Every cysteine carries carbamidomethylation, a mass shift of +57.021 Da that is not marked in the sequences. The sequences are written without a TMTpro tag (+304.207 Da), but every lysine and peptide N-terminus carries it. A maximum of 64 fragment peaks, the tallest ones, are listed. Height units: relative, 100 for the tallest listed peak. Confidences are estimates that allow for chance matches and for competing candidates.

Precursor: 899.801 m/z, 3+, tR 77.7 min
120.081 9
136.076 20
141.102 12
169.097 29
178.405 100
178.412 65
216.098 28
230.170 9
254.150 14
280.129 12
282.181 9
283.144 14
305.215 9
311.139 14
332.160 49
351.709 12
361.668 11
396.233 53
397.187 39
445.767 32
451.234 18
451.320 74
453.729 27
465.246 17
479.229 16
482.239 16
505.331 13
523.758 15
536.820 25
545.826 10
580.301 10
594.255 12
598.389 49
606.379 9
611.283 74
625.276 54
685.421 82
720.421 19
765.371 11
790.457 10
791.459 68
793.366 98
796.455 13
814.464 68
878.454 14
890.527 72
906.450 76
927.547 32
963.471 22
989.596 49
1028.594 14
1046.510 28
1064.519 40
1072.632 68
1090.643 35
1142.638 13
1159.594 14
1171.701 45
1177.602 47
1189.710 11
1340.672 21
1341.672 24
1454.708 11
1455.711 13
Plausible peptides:
  CCPAIGTLYNTNTLESFK - 0.99
Modifications: only the fixed ones; Calculated monoisotopic mass: 2696.3799 Da; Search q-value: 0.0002; From protein: Ubiquitin-like modifier-activating enzyme ATG7 (ATG7, O95352); Species: Homo sapiens; Neutral mass: 2696.381 Da; Order taken from the database: P3-A4
Labelled peaks:
120.081 9 Imm-F
136.076 20 Imm-Y
141.102 12 int PA-CO
169.097 29 int PA
178.405 100 ?
178.412 65 ?
216.098 28 int NT
230.170 9 ?
254.150 14 ?
280.129 12 ?
282.181 9 int PAI
283.144 14 ?
305.215 9 intact tag
311.139 14 ?
332.160 49 ?
351.709 12 ?
361.668 11 ?
396.233 53 ?
397.187 39 ?
445.767 32 ?
451.234 18 ?
451.320 74 y1
453.729 27 ?
465.246 17 b1
479.229 16 ?
482.239 16 ?
505.331 13 ?
523.758 15 ?
536.820 25 ?
545.826 10 ?
580.301 10 ?
594.255 12 ?
598.389 49 y2
606.379 9 ?
611.283 74 ?
625.276 54 b2
685.421 82 y3
720.421 19 ?
765.371 11 a4
790.457 10 ?
791.459 68 ?
793.366 98 b4
796.455 13 y4-H2O
814.464 68 y4
878.454 14 a5
890.527 72 ?
906.450 76 b5
927.547 32 y5
963.471 22 b6
989.596 49 ?
1028.594 14 y6
1046.510 28 b7-H2O
1064.519 40 b7
1072.632 68 ?
1090.643 35 ?
1142.638 13 y7
1159.594 14 b8-H2O
1171.701 45 ?
1177.602 47 b8
1189.710 11 ?
1340.672 21 b9
1341.672 24 b9+i
1454.708 11 b10
1455.711 13 b10+i

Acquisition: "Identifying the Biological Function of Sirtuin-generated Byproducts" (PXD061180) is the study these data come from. The sample was sourced from Homo sapiens. The sample: strain: HCT116; material: cell lysate; extract: soluble fraction after 48-58 °C heat gradient; multiplexed treatments: water control, O-acetyl-ADP-ribose, ADP-ribose, nicotinamide, NAD, AMP (1 mM each). Digestion protease: trypsin. Peptides were fragmented with HCD and the spectra were recorded on Orbitrap Fusion Lumos.